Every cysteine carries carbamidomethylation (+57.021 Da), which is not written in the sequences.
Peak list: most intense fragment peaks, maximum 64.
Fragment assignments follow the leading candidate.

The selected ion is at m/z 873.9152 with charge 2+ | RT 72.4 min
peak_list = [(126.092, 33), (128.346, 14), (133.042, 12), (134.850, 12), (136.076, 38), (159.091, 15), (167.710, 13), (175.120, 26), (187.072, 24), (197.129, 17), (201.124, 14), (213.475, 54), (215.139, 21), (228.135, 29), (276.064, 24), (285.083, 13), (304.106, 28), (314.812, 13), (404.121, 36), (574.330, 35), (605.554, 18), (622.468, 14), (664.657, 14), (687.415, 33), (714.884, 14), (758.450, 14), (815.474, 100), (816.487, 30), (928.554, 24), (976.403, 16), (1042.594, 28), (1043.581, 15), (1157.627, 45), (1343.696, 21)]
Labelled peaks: 175.120 y1, 574.330 y4, 687.415 y5, 758.450 y6, 815.474 y7, 928.554 y8, 1042.594 y9, 1157.627 y10, 1343.696 y11, 276.064 b2, 404.121 b3, 133.042 a1, 197.129 int(LT-H2O), 215.139 int(LT), 228.135 int(NL), 126.092 K(ac)-NH3 immonium, 159.091 W immonium
First choice: CDQWDNLGALTQK[Acetyl]R - 99%
Precursor error: +0.2 ppm
Matched intensity: 60%
Cleavages seen: 10 of 13
Species: Homo sapiens
Measured neutral mass: 1745.816 Da
Specificity: one end was not made by the enzyme
Order not shown by the fragments: C1-D2, T11-K13

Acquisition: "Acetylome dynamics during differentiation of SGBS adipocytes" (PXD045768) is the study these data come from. The sample analysed here came from Homo sapiens. Conditions of this sample: strain: SGBS; material: differentiating adipocytes (cells); treatment: adipogenic differentiation; extract: acetyl-lysine immunoaffinity enriched peptides. Digestion was done with trypsin. The instrument in this experiment was Q Exactive HF.